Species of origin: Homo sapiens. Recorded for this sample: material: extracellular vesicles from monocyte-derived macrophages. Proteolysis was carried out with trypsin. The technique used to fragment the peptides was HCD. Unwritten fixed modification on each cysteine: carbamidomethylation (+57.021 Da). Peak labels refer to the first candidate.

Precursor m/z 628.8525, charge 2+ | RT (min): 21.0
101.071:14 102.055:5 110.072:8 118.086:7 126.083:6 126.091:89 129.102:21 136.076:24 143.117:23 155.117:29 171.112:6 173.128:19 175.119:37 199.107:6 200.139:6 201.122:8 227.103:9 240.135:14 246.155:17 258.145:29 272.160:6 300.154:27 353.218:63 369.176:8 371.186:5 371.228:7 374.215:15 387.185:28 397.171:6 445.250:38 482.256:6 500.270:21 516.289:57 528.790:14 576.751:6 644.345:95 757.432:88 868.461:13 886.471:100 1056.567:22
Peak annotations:
| m/z | ion |
|---|---|
| 175.119 | y1 |
| 246.155 | y2 |
| 374.215 | y3 |
| 445.250 | y4 |
| 516.289 | y5 |
| 644.345 | y6 |
| 757.432 | y7 |
| 886.471 | y8 |
| 371.228 | b3 |
| 500.270 | b4 |
| 868.461 | y8-H2O |
| 353.218 | b3-H2O |
| 482.256 | b4-H2O |
| 240.135 | internal KE-H2O |
| 258.145 | internal KE |
| 101.071 | imm Q |
| 102.055 | imm E |
Sequence: (ac)-LSKELQAAQAR
Posterior probability: 70%
Lower-ranked matches: LSK(ac)ELQAAQAR - 30%
Source protein: Apolipoprotein E (APOE, P02649) | Position in protein: 111-121 | Taxon: Homo sapiens | Observed mass: 1255.690 Da